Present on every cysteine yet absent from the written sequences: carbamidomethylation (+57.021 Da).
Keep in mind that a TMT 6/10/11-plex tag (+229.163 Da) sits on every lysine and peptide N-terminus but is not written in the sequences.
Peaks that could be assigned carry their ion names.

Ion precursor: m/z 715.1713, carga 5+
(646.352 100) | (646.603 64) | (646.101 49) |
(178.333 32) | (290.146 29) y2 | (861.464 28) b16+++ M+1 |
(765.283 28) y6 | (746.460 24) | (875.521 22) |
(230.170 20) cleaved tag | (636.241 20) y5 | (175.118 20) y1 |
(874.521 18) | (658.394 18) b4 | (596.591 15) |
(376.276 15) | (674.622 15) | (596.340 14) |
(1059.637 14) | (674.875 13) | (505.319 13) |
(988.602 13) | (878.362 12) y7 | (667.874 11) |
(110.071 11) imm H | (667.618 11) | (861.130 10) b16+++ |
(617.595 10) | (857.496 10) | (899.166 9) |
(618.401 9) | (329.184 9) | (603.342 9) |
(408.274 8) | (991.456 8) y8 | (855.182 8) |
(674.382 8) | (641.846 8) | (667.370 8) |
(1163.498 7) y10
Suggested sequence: LVTDLTKVHKECCHGDLLECADDR (90%)
Chemical formula: C142[13C]12H254N39[15N]3O48S3; Calculated monoisotopic mass: 3570.8201 Da; Error: -0.0 ppm; Cleavages seen: 8 of 23; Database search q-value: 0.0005; Order not fixed by the main ion series: L1-D4, L5-H14, G15-D16, C20-D22

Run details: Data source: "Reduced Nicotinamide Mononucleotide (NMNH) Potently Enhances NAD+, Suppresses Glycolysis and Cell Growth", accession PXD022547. Sample organism: Homo sapiens. Recorded for this sample: material: cultured cells. Digest: trypsin. The peptide ions were fragmented by HCD; the mass spectrometer was Orbitrap Fusion Lumos.